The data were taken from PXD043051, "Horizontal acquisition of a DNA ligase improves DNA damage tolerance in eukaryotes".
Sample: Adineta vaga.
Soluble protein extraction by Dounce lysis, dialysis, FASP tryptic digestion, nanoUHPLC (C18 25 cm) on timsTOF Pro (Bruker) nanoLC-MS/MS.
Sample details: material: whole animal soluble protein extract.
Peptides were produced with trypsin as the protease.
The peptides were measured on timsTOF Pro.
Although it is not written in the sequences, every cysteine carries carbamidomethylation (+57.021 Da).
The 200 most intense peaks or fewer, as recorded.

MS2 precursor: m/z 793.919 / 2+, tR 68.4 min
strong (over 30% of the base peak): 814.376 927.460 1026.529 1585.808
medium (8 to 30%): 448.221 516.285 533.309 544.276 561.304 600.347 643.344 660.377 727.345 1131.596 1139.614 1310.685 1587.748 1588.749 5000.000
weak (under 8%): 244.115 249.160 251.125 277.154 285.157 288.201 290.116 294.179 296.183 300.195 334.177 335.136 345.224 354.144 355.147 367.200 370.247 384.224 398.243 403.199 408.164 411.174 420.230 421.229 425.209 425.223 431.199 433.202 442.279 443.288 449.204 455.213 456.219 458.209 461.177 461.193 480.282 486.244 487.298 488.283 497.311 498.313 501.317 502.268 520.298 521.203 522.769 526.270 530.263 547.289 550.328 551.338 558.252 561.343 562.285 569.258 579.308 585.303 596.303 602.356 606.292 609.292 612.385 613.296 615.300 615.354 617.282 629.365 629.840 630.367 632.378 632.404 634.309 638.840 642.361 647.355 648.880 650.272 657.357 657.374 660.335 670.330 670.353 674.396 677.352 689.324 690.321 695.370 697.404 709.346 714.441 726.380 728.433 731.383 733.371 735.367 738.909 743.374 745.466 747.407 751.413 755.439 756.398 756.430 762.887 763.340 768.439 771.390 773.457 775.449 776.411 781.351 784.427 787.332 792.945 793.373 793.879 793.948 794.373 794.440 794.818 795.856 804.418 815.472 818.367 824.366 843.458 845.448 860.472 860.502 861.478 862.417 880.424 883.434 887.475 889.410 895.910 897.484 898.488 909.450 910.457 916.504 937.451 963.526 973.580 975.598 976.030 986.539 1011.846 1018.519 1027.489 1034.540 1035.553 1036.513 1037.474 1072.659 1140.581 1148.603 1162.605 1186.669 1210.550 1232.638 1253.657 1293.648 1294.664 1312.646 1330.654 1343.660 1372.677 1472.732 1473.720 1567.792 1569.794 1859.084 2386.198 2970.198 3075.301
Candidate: LYGNIVLSGGSTMFK (99%)
Theoretical neutral mass: 1585.8174 Da
Share of listed intensity explained: 45%
Neutral mass: 1585.823 Da
Order not fixed by the main ion series: L1-Y2, F14-K15
Ions assigned: 294.18 -> y2 | 425.22 -> y3 | 526.27 -> y4 | 613.30 -> y5 | 670.33 -> y6 | 727.35 -> y7 | 814.38 -> y8 | 927.46 -> y9 | 1026.53 -> y10 | 1139.61 -> y11 | 1253.66 -> y12 | 1310.69 -> y13 | 277.15 -> b2 | 334.18 -> b3 | 448.22 -> b4 | 561.30 -> b5 | 660.38 -> b6 | 773.46 -> b7 | 860.50 -> b8 | 1162.61 -> b12 | 1293.65 -> b13 | 909.45 -> y9-H2O | 431.20 -> b4-NH3 | 544.28 -> b5-NH3 | 642.36 -> b6-H2O | 643.34 -> b6-NH3 | 755.44 -> b7-H2O | 756.43 -> b7-NH3 | 843.46 -> b8-NH3 | 249.16 -> a2 | 533.31 -> a5 | 632.38 -> a6 | 745.47 -> a7 | 285.16 -> internal GNI | 300.20 -> internal VLS | 335.14 -> internal YGN | 384.22 -> internal GNIV | 910.46 -> y9-H2O+i